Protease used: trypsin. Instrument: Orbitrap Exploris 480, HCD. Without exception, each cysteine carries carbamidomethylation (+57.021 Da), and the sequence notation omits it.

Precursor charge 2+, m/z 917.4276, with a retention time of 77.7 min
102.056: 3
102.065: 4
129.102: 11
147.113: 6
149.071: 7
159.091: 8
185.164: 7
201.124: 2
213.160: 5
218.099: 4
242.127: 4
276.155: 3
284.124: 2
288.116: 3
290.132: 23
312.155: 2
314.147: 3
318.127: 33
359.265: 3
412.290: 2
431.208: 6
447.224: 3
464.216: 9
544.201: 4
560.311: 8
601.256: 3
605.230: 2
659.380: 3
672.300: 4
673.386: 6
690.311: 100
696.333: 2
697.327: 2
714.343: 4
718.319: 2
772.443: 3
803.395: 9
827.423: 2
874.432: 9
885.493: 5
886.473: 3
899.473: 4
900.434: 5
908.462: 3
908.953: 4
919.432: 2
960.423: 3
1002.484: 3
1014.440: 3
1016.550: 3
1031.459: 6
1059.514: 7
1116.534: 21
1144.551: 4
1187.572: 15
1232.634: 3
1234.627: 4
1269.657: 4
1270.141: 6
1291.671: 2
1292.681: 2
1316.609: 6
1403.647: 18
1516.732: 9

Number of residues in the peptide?
Residues: 17.

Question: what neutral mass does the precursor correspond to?
A neutral mass of 1832.841 Da follows from (m/z − 1.00728) × 2.

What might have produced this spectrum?
WMISEAGGQAIPEGMEK
Conf.: high

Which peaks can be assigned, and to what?
y1: 147.113
y2: 276.155
y4: 464.216
y6: 690.311
y7: 803.395
y8: 874.432
y9: 1002.484
y10: 1059.514
y11: 1116.534
y12: 1187.572
y13: 1316.609
y14: 1403.647
y15: 1516.732
b2: 318.127
b3: 431.208
b6: 718.319
b9: 960.423
b10: 1031.459
b11: 1144.551
y1-H2O: 129.102
y6-H2O: 672.300
b10-NH3: 1014.440
a2: 290.132
IS internal: 201.124
PEG internal: 284.124
SEA internal: 288.116
AGGQ internal: 314.147
E immonium: 102.056
W immonium: 159.091

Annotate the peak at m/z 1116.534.
That's y11 at m/z 1116.534, in other words the last 11 residues (GGQAIPEGMEK), charge 1+.

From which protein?
Heat-inducible protein (BILFYP9_04688, A0A6N2XEW0, Bacteroides intestinalis), residues 156 to 172 (shared; other genes: 4).